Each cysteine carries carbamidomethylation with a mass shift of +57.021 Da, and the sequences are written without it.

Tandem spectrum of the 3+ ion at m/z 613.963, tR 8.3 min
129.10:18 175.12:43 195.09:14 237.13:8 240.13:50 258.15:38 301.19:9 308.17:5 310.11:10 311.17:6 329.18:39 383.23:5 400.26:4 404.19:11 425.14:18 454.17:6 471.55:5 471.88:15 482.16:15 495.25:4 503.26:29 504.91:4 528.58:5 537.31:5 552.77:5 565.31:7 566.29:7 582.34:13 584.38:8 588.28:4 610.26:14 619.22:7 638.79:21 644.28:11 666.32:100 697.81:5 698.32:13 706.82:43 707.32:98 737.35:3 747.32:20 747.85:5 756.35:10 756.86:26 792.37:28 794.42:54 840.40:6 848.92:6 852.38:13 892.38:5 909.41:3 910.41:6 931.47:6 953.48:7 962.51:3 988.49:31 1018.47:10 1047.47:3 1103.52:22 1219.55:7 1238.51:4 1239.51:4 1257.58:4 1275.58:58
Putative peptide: GSLAVHGDDGHKYVNDR, probability 0.99
Modified residues: none; Monoisotopic mass: 1838.8660 Da; Bond coverage: 12 of 16; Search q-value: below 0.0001; Source protein: SPRY domain-containing protein (SMACR_00196, A0A8S9A6K9); Residues: 380-396; Order taken from the database: G1-L3, G7-D8, N15-D16
Matched peaks:
- 175.12: y1
- 404.19: y3
- 503.26: y4
- 666.32: y5
- 794.42: y6
- 931.47: y7
- 988.49: y8
- 1103.52: y9
- 1275.58: y11
- 706.82: y12(2+)
- 756.35: y13(2+)
- 258.15: b3
- 329.18: b4
- 565.31: b6
- 737.35: b8
- 852.38: b9
- 909.41: b10
- 697.81: y12-H2O(2+)
- 240.13: b3-H2O
- 311.17: b4-H2O
- 301.19: a4
- 537.31: a6
- 195.09: int. HG
- 237.13: int. VH
- 308.17: int. AVH
- 310.11: int. HGD
- 425.14: int. HGDD

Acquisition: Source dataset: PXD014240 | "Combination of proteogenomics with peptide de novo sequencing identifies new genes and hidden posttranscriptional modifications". This one is from Sordaria macrospora. The sample: strain: R19027 (wild type); genotype: wild type; genome: PRJNA391581; material: mycelium; time: 7 days; medium: BMM liquid medium; method: trypsin digestion, pH 8. The proteins were cleaved with trypsin.